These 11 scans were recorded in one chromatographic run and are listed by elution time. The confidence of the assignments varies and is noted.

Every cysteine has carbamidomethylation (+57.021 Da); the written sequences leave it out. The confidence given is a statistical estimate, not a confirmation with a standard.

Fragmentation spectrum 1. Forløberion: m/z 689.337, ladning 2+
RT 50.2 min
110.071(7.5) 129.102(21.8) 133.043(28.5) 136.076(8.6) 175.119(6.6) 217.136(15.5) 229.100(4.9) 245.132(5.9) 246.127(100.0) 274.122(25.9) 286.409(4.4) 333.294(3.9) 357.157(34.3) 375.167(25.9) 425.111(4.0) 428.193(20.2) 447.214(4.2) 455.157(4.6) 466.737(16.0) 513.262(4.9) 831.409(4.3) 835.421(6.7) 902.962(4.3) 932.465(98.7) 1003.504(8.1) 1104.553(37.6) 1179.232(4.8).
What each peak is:
mz,ion
835.421,y9
932.465,y10
466.737,y10++
1003.504,y11
1104.553,y12
274.122,b2
375.167,b3
129.102,y1-H2O
357.157,b3-H2O
428.193,b4-H2O
133.043,a1
246.127,a2
513.262,internal PGSSLA
Sequence: CITAPGSSLASGEK
Certainty: 90%
Alternative assignments: none found
Matched intensity: 84%; Cleavages seen: 4 of 13; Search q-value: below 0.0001; Species: Caenorhabditis elegans; Order not fixed by the main ion series: C1-I2, G6-K14

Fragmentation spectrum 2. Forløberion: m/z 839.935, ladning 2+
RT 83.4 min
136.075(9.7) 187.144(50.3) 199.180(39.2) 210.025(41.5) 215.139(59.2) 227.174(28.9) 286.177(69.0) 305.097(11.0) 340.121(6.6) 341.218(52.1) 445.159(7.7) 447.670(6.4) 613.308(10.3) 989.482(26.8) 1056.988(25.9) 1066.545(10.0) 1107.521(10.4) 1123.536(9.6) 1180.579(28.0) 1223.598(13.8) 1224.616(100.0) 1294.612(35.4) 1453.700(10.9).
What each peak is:
mz,ion
1066.545,y9
1180.579,y11
1294.612,y12
215.139,b2
286.177,b3
187.144,a2
136.075,Imm-Y
Sequence: TLAVNGGYDAQETLVK
Certainty: 90%
Alternative assignments: none found
Matched intensity: 39%; Cleavages seen: 5 of 15; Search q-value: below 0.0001; Species: Caenorhabditis elegans; Order not fixed by the main ion series: T1-L2, Y8-K16

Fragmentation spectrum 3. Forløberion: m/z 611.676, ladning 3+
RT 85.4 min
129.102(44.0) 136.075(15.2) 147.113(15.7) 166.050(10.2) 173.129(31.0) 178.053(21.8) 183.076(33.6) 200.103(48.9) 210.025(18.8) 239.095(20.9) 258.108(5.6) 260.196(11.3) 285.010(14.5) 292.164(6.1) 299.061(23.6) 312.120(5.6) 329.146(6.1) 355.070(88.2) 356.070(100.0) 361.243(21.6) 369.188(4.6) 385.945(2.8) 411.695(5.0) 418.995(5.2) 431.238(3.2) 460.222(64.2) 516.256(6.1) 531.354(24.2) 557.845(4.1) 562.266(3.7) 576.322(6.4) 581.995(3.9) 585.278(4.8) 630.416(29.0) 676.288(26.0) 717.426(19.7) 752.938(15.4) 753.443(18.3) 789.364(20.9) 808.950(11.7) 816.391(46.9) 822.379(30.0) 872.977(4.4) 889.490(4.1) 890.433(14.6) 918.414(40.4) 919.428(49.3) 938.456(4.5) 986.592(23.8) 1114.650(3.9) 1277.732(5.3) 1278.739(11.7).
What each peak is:
mz,ion
147.113,y1
260.196,y2
361.243,y3
531.354,y5
630.416,y6
986.592,y9
557.845,y10++
1277.732,y11
717.426,y13++
752.938,y14++
200.103,b2
329.146,b3
129.102,y1-H2O
808.950,y15-NH3++
872.977,y16-NH3++
183.076,b2-NH3
312.120,b3-NH3
258.108,internal EAG
136.075,Imm-Y
753.443,y14++ M+1
Sequence: AQEAGVYKNEIVGITIK
Certainty: 99%
Alternative assignments: none found
Matched intensity: 34%; Cleavages seen: 11 of 16; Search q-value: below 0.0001; Species: Caenorhabditis elegans; Order not fixed by the main ion series: A1-Q2, G5-V6, N9-I11, G13-I14

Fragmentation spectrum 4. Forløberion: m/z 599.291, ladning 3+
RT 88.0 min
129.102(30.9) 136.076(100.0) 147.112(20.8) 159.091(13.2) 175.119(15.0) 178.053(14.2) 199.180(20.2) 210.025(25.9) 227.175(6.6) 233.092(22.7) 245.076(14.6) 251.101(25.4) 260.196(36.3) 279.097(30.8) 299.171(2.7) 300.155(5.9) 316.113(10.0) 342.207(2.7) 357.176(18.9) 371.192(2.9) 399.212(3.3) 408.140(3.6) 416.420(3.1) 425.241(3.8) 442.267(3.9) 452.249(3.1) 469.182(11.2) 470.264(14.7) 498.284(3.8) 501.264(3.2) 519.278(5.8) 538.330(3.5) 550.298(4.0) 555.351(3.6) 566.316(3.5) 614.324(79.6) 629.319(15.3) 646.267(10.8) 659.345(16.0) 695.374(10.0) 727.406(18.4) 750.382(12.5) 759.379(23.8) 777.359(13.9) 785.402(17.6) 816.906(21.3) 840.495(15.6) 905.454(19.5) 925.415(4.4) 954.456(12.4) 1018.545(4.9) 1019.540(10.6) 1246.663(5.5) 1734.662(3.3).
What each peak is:
mz,ion
147.112,y1
260.196,y2
519.278,y5
777.359,y7
905.454,y8
1018.545,y9
566.316,y10++
1246.663,y11
659.345,y12++
759.379,y14++
816.906,y15++
279.097,b2
408.140,b3
129.102,y1-H2O
501.264,y5-H2O
750.382,y14-H2O++
251.101,a2
199.180,internal LL-CO
227.175,internal LL
245.076,internal DE
300.155,internal ADL
316.113,internal DEA
371.192,internal AADL
136.076,Imm-Y
Sequence: YDEAADLLKEEGSDIK
Certainty: 99%
Alternative assignments: none found
Matched intensity: 54%; Cleavages seen: 12 of 15; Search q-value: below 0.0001; Species: Caenorhabditis elegans; Order not fixed by the main ion series: G12-D14
Probably mixed in: LGGELLPQVDR/2 at m/z 598.84, with y1 175.119, b4 357.176, b5 470.264, y5 614.324, y6 727.406, y7 840.495

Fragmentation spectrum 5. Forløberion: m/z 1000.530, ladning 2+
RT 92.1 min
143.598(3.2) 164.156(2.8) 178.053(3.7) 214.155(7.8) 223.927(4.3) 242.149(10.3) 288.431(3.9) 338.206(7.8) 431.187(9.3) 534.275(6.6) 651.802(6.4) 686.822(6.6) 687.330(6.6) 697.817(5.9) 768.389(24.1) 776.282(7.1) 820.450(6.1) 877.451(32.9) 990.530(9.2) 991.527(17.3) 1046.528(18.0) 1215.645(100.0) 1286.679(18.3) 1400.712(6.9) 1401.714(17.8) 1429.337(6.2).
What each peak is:
mz,ion
877.451,y8
990.530,y9
1215.645,y12
1286.679,y13
1400.712,y14
242.149,b2
338.206,b3-NH3
768.389,b8-NH3
214.155,a2
991.527,precursor-H2O++
Sequence: QIISSANAPGAIGPYSQAVR
Certainty: 90%
Alternative assignments: none found
Matched intensity: 67%; Cleavages seen: 6 of 19; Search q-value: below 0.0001; Species: Caenorhabditis elegans; Order not fixed by the main ion series: Q1-I2, I3-A6, P9-A11, G13-R20

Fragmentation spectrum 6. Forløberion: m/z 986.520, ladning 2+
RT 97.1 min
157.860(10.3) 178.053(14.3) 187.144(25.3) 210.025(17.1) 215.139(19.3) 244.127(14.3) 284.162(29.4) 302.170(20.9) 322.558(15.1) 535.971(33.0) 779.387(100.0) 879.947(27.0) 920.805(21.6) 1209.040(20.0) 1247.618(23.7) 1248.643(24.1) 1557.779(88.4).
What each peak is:
mz,ion
1247.618,y11
1557.779,y14
779.387,y14++
215.139,b2
302.170,b3
284.162,b3-H2O
187.144,a2
244.127,internal DK
Sequence: TISLPNVDSIDDKGQLEK
Certainty: 60%
Alternative assignments: something else - 40%

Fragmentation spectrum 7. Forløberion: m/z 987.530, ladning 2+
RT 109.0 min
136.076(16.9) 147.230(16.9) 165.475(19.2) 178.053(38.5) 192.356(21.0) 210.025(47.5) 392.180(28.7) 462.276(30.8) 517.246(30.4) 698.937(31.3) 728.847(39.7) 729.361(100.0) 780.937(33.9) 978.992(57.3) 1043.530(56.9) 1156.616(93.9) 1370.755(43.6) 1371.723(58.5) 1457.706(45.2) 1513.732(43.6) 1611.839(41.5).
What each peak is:
mz,ion
729.361,y7
1043.530,y10
1156.616,y11
1370.755,y13
978.992,precursor-NH3++
136.076,Imm-Y
Sequence: YAQGALTLLNSLHASGTTR
Certainty: 60%
Alternative assignments: something else - 40%

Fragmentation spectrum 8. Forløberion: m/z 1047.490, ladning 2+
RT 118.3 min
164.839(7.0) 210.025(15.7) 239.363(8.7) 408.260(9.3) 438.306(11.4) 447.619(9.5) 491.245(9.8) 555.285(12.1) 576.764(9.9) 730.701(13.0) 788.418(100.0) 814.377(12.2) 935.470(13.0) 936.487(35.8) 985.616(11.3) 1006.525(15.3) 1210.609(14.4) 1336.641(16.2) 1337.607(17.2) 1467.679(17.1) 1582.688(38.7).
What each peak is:
mz,ion
491.245,y5
788.418,y8
935.470,y9
1006.525,y10
1336.641,y14
1467.679,y15
1582.688,y16
Sequence: AAAANLDMGSDAAFPSLADASK
Certainty: 90%
Alternative assignments: none found
Matched intensity: 53%; Cleavages seen: 7 of 21; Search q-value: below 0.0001; Species: Caenorhabditis elegans; Order not fixed by the main ion series: A1-L6, G9-A12, P15-L17, A18-K22

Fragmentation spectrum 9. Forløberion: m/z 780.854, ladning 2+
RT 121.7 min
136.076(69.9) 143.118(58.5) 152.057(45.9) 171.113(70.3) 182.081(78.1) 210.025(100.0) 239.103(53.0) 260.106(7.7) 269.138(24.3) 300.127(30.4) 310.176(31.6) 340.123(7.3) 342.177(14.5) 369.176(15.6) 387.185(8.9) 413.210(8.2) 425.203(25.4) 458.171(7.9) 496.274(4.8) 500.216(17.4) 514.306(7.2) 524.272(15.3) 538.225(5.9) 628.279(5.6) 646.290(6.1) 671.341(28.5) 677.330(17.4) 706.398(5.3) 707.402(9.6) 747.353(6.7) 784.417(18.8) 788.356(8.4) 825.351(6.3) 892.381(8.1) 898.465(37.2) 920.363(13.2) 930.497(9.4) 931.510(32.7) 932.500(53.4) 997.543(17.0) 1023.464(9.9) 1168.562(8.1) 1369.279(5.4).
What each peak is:
mz,ion
182.081,y1
239.103,y2
538.225,y5
171.113,b2
387.185,b4
646.290,b6
369.176,b4-H2O
500.216,b5-H2O
628.279,b6-H2O
892.381,b8-H2O
143.118,a2
260.106,internal MQ
300.127,internal NNA
342.177,internal LNN
136.076,Imm-Y
Sequence: AVESMQTYLNNAGY
Certainty: 90%
Alternative assignments: none found
Matched intensity: 44%; Cleavages seen: 6 of 13; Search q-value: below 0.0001; Species: Caenorhabditis elegans; Order not fixed by the main ion series: A1-V2, E3-S4, M5-Q6, T7-L9, N10-A12
Probably mixed in: LTTDPHFSESGTAVNLFVDYK/3 at m/z 781.05, with y2 310.176, y3 425.203, y4 524.272, y5 671.341, y7 898.465

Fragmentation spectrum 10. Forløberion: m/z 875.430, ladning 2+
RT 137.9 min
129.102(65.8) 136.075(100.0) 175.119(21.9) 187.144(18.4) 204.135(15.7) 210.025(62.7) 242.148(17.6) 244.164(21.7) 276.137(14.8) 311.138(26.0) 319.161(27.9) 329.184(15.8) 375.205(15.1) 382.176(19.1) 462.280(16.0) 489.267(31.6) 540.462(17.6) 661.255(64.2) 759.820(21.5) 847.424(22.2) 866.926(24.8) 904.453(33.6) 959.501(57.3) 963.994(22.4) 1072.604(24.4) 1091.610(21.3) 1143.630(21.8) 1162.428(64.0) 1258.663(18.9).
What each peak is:
mz,ion
204.135,y2
319.161,y3
489.267,y5
959.501,y9
1072.604,y10
1143.630,y11
904.453,b8
129.102,y1-H2O
661.255,b6-NH3
866.926,precursor-NH3++
136.075,Imm-Y
Sequence: QNYSNALLDELGIDGK
Certainty: 90%
Alternative assignments: none found
Matched intensity: 52%; Cleavages seen: 7 of 15; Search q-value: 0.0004; Species: Caenorhabditis elegans; Order not fixed by the main ion series: Q1-N5, D9-L11, G12-I13, G15-K16

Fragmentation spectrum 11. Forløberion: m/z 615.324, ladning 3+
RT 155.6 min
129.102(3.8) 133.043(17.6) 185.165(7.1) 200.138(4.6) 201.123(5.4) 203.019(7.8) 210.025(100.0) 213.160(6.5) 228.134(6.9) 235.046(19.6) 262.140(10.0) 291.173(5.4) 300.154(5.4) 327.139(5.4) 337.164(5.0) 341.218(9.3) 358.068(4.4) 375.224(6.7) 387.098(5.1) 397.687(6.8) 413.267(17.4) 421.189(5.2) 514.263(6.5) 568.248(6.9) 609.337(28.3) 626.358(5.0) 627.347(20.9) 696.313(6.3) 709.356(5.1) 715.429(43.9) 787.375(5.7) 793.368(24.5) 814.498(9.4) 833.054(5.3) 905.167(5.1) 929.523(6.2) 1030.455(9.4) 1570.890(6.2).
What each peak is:
mz,ion
262.140,y2
375.224,y3
715.429,y6
814.498,y7
929.523,y8
514.263,b4
627.347,b5
787.375,b6
1030.455,b8
129.102,y1-H2O
609.337,b5-H2O
341.218,internal LNL
133.043,Imm-C(cam)
Sequence: ELRDICQDVLNLLDK
Certainty: 99%
Alternative assignments: none found
Matched intensity: 39%; Cleavages seen: 8 of 14; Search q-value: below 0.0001; Species: Caenorhabditis elegans; Order not fixed by the main ion series: E1-D4, L10-L12, D14-K15

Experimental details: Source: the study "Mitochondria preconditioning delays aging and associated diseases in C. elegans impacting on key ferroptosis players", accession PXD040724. The sample material stems from Caenorhabditis elegans. Sample conditions: material: whole worms; extract: tryptic digest of worm lysate. Cleaved with trypsin. Instrument: Q Exactive.